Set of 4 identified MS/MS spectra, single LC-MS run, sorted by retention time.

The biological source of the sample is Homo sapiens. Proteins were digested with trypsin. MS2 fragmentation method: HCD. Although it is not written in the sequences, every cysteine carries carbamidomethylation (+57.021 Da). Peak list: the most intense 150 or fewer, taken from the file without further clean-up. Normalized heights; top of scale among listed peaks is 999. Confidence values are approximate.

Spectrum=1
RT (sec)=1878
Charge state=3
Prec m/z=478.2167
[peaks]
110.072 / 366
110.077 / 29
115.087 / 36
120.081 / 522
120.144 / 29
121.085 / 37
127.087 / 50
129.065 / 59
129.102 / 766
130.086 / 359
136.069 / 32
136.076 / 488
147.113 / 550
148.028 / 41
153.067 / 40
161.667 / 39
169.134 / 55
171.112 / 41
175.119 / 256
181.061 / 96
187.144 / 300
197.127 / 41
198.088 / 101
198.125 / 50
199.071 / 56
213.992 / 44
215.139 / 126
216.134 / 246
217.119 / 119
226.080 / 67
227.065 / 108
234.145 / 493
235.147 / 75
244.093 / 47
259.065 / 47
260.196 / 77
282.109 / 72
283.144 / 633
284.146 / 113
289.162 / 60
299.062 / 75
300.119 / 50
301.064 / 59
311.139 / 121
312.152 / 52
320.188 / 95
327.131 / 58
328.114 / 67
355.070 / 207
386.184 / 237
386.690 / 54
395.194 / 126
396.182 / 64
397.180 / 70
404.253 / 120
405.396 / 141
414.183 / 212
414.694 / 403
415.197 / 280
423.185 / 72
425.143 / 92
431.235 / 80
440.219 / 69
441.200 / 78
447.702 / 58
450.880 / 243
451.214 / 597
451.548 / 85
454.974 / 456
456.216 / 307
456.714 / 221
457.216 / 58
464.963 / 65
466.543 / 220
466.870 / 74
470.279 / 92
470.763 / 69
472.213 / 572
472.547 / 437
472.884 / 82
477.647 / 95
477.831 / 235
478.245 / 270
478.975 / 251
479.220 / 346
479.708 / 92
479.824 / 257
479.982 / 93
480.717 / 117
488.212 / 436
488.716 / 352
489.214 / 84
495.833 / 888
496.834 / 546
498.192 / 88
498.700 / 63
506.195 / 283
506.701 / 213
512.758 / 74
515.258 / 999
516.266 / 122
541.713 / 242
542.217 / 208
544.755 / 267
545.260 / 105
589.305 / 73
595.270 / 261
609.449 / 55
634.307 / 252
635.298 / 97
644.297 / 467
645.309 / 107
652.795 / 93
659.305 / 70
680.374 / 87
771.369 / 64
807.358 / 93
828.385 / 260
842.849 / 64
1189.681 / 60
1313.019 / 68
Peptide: QDTLM(ox)GHDDAVSK, 99%
Modified residues: oxidation on M5
Calculated monoisotopic mass: 1431.6300 Da
Species: Homo sapiens
Peak identities: imm(H) at 110.072, y(1)-18 at 129.102, y(1)-17 at 130.086, y(1) at 147.113, y(2)-18 at 216.134, y(2)-17 at 217.119, b(2)-18 at 226.080, b(2)-17 at 227.065, y(2) at 234.145, y(2) isotope at 235.147, b(2) at 244.093, b(3)-18 at 327.131, b(3)-17 at 328.114, y(7)^2 at 386.184, y(4) at 404.253, y(8)^2 at 414.694, y(8)^2 isotope at 415.197, internal-GHDD at 425.143, b(4)-18 at 440.219, b(4)-17 at 441.200, y(9)-64^2 at 456.216, y(9)-64^2 isotope at 456.714, y(9)-64^2 2nd isotope at 457.216, p-18^3 at 472.213, p-18^3 isotope at 472.547, p-18^3 2nd isotope at 472.884, y(9)^2 at 488.212, y(9)^2 isotope at 488.716, y(9)^2 2nd isotope at 489.214, b(9)-18^2 at 506.195, b(9)-18^2 isotope at 506.701, y(10)-64^2 at 512.758, b(10)-18^2 at 541.713, b(10)-18^2 isotope at 542.217, y(10)^2 at 544.755, y(10)^2 isotope at 545.260, y(11)^2 at 595.270, y(6) at 634.307, y(12)^2 at 652.795, y(7) at 771.369, y(8) at 828.385

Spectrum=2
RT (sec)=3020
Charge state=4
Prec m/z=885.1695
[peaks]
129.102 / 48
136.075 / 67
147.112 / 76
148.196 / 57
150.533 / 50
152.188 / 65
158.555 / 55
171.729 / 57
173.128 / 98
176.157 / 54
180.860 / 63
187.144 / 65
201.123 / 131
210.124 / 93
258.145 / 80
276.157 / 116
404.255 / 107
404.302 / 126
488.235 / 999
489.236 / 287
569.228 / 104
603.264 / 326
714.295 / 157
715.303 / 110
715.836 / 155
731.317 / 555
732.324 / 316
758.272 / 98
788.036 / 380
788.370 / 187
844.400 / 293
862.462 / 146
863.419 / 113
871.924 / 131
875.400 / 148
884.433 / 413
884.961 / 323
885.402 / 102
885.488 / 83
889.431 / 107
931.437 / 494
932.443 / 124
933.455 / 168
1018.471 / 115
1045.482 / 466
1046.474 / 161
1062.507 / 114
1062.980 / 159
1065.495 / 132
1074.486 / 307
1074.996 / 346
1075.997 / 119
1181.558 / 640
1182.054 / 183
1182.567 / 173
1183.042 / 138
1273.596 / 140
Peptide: QKGSDAVGAHNVFHPLTYEGGVDLNSIQDPDEK, 90%
Modified residues: none
Calculated monoisotopic mass: 3536.6808 Da
Species: Homo sapiens
Peak identities: y(1)-18 at 129.102, imm(Y) at 136.075, y(1) at 147.112, internal-SI-28 at 173.128, internal-SI at 201.123, y(2)-18 at 258.145, y(2) at 276.157, y(4) at 488.235, y(4) isotope at 489.236, y(5) at 603.264, y(6)-17 at 714.295, y(6)-17 isotope at 715.303, b(14)-18^2 at 715.836, y(6) at 731.317, y(6) isotope at 732.324, y(7) at 844.400, b(17)-17^2 at 871.924, y(8) at 931.437, y(8) isotope at 932.443, b(10)-18 at 933.455, y(9) at 1045.482, b(11) at 1065.495, b(23)-18^2 at 1181.558, b(23)-18^2 isotope at 1182.054, y(11) at 1273.596

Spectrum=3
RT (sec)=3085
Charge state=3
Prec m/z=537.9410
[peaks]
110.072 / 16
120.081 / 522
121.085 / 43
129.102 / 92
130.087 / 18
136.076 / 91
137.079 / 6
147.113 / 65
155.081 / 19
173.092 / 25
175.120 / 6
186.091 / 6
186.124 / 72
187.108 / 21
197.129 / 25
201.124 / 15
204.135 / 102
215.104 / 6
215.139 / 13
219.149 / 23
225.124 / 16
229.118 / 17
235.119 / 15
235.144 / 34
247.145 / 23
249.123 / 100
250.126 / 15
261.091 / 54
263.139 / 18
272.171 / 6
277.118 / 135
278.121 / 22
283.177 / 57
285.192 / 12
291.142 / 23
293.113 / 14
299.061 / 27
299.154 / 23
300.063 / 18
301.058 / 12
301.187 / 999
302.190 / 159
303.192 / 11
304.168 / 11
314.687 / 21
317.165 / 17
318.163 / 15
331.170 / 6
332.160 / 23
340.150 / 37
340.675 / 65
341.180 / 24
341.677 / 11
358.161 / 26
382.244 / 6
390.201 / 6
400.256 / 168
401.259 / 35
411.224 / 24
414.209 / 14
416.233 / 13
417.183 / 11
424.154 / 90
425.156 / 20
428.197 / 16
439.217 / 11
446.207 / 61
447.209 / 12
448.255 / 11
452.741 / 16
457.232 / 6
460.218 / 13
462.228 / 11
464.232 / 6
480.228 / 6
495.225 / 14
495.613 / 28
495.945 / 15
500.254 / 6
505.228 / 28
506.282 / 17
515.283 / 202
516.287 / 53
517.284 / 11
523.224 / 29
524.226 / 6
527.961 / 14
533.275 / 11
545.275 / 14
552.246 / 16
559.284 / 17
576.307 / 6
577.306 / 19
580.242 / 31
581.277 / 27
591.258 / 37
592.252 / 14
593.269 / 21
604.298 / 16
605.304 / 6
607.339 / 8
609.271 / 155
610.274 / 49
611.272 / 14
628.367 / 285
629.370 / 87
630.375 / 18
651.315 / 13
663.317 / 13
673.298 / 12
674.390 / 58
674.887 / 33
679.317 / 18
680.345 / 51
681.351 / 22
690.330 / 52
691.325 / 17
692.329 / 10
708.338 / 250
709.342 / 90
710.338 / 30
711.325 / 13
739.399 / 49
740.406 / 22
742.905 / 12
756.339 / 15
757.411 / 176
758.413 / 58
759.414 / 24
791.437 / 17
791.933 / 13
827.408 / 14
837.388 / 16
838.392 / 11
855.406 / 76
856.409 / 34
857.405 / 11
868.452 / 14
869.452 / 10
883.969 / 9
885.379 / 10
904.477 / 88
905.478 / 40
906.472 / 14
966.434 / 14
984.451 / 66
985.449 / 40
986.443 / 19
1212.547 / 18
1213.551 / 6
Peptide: GKMEYVFELDVPGK, 99%
Modified residues: none
Calculated monoisotopic mass: 1610.8014 Da
Species: Homo sapiens
Peak identities: imm(F) at 120.081, imm(F) isotope at 121.085, y(1)-18 at 129.102, y(1)-17 at 130.087, imm(Y) at 136.076, imm(Y) isotope at 137.079, y(1) at 147.113, internal-PG at 155.081, b(2) at 186.124, y(2)-17 at 187.108, internal-VP at 197.129, internal-LD-28 at 201.124, y(2) at 204.135, internal-DV at 215.104, internal-VF-28 at 219.149, internal-LD at 229.118, internal-YV-28 at 235.144, internal-VF at 247.145, internal-FE-28 at 249.123, internal-FE-28 isotope at 250.126, internal-ME at 261.091, internal-YV at 263.139, internal-FE at 277.118, internal-FE isotope at 278.121, y(3)-18 at 283.177, internal-EY at 293.113, b(3)-18 at 299.154, y(3) at 301.187, y(3) isotope at 302.190, y(3) 2nd isotope at 303.192, y(6)^2 at 314.687, b(3) at 317.165, internal-ELD-18 at 340.150, internal-ELD at 358.161, y(4)-18 at 382.244, internal-FEL at 390.201, y(4) at 400.256, y(4) isotope at 401.259, internal-MEY at 424.154, internal-MEY isotope at 425.156, b(4)-18 at 428.197, b(4) at 446.207, b(4) isotope at 447.209, y(8)^2 at 452.741, internal-ELDV at 457.232, internal-FELD at 505.228, y(5) at 515.283, y(5) isotope at 516.287, internal-MEYV at 523.224, internal-MEYV isotope at 524.226, internal-KMEY at 552.246, a(5) at 581.277, b(5)-18 at 591.258, b(5) at 609.271, b(5) isotope at 610.274, b(5) 2nd isotope at 611.272, y(6) at 628.367, y(6) isotope at 629.370, y(6) 2nd isotope at 630.375, a(6) at 680.345, a(6) isotope at 681.351, b(6)-18 at 690.330, b(6) at 708.338, b(6) isotope at 709.342, y(7)-18 at 739.399, y(7)-18 isotope at 740.406, y(7) at 757.411, y(7) isotope at 758.413, y(7) 2nd isotope at 759.414, a(7) at 827.408, b(7) at 855.406, b(7) isotope at 856.409, b(7) 2nd isotope at 857.405, y(8) at 904.477, y(8) isotope at 905.478, b(8)-18 at 966.434, b(8) at 984.451, b(8) isotope at 985.449

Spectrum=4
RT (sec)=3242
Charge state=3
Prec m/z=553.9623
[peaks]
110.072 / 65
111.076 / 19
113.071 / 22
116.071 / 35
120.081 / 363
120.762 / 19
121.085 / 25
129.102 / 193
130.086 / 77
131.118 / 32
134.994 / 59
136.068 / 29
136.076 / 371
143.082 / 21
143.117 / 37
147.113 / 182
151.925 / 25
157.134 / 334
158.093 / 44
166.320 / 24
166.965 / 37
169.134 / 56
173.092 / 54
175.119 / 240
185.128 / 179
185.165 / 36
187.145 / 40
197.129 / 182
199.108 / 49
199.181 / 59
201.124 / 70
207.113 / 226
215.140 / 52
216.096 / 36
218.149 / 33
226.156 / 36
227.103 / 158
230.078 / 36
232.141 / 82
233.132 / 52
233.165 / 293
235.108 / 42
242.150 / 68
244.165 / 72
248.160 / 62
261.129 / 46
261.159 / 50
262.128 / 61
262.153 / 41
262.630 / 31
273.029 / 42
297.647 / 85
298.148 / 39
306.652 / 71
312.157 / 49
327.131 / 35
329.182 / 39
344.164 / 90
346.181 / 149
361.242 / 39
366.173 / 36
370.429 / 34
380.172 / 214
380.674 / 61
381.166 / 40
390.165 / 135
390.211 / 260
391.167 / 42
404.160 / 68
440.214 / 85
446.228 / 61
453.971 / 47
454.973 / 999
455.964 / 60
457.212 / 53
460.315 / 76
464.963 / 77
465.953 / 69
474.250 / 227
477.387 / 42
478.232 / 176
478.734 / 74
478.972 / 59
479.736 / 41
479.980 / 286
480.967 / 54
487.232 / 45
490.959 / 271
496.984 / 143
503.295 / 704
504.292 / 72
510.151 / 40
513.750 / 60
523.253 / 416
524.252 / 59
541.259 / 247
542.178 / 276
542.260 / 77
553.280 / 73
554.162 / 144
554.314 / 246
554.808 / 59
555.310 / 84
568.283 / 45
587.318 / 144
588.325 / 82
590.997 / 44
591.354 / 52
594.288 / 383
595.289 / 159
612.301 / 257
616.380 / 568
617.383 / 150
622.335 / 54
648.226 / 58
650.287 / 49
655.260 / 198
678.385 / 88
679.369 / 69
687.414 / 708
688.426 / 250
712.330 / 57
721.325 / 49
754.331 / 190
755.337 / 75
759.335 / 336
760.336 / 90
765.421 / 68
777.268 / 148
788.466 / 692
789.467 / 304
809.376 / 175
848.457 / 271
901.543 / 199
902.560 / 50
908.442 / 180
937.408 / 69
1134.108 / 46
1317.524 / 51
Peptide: (ac)-LGDQTAMITAILQSR, 99%
Modified residues: acetylation on the N-terminus
Calculated monoisotopic mass: 1658.8662 Da
Species: Homo sapiens
Peak identities: y(1)-17 at 158.093, y(1) at 175.119, a(2) at 185.128, y(2) at 262.153, internal-LQS at 329.182, internal-MIT at 346.181, y(3) at 390.211, y(4) at 503.295, y(5) at 616.380, y(5) isotope at 617.383, y(6) at 687.414, b(7) at 759.335, b(7) isotope at 760.336, y(7) at 788.466, y(7) isotope at 789.467, y(8) at 901.543